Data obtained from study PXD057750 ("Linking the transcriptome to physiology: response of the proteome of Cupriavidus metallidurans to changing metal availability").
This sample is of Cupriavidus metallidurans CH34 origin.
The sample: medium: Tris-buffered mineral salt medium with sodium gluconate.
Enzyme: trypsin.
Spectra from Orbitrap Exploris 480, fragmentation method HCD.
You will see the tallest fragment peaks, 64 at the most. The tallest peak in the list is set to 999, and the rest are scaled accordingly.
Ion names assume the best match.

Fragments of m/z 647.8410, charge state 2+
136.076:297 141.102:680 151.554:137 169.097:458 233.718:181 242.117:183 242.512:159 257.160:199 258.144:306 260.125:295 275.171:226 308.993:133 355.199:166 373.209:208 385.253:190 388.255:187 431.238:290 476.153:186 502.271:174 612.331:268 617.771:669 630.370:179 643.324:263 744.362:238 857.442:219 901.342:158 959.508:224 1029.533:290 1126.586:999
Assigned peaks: a2 = 141.102 | b2 = 169.097 | y3 = 431.238 | y11²⁺ = 612.331 | y5 = 643.324 | y6 = 744.362 | y7 = 857.442 | y9 = 1029.533 | y10 = 1126.586
Best candidate: APPATLTPDQQR (0.99)
Chemical formula: C55H91N17O19
Calculated monoisotopic mass: 1293.6677 Da
Precursor error: -0.2 ppm
Backbone bonds with an ion: 7 of 11
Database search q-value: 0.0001
Source protein: Peptidase M20 dimerisation domain-containing protein (Rmet_3665, Q1LH39)
Protein's organism: Cupriavidus metallidurans
Precursor neutral mass: 1293.667 Da
Residues whose order the peaks leave open: A4-T5, P8-D9, Q10-R12